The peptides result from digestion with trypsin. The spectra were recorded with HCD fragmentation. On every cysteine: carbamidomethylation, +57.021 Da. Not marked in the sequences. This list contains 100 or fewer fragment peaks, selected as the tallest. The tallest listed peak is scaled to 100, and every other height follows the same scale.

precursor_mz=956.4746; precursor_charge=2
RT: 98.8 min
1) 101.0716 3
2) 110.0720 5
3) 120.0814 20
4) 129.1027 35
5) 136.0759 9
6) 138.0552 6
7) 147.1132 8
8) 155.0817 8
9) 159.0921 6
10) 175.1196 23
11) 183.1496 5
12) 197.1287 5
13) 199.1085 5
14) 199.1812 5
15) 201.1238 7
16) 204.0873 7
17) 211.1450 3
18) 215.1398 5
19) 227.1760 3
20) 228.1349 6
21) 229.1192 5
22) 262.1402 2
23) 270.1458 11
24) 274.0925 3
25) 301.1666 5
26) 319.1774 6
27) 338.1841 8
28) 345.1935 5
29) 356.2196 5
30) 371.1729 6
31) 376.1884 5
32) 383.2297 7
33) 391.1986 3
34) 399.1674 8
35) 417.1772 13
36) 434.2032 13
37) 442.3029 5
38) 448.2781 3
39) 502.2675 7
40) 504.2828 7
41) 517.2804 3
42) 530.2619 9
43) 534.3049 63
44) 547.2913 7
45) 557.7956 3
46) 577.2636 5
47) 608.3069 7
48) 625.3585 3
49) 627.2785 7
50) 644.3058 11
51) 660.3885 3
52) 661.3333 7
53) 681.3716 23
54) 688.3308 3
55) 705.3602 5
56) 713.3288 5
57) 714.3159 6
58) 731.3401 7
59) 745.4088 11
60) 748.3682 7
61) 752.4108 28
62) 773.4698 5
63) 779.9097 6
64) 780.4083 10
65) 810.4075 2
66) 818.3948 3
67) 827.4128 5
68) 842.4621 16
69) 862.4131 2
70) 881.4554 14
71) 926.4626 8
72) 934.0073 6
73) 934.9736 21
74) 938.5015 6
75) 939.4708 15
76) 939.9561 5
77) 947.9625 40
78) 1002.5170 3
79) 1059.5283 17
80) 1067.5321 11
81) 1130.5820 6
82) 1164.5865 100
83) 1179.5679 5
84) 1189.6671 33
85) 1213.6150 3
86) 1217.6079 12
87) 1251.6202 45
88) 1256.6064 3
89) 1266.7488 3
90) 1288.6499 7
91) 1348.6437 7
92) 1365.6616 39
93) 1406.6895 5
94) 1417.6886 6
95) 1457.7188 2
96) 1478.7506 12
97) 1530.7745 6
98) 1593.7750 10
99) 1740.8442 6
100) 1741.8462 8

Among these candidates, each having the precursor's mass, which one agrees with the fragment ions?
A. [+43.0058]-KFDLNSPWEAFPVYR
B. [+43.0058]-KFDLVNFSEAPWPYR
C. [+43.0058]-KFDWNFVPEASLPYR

Best fit: A

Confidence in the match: 0.99
Explained peaks:
120.0814 imm F
136.0759 imm Y
159.0921 imm W
175.1196 y1
197.1287 PV internal
201.1238 DL-CO internal
228.1349 LN internal
229.1192 DL internal
301.1666 b2-H2O
319.1774 b2
338.1841 y2
371.1729 SPW internal
376.1884 FDL internal
417.1772 b3-NH3
434.2032 b3
517.2804 y4-NH3
530.2619 b4-NH3
534.3049 y4
547.2913 b4
644.3058 b5-NH3
661.3333 b5
681.3716 y5
731.3401 b6-NH3
748.3682 b6
752.4108 y6
827.4128 b7-H2O
862.4131 y14-NH3^2
881.4554 y7
947.9625 prec-NH3^2
1067.5321 y8
1164.5865 y9
1251.6202 y10
1348.6437 y11-NH3
1365.6616 y11
1478.7506 y12
1593.7750 y13
1740.8442 y14
1741.8462 y14 M+1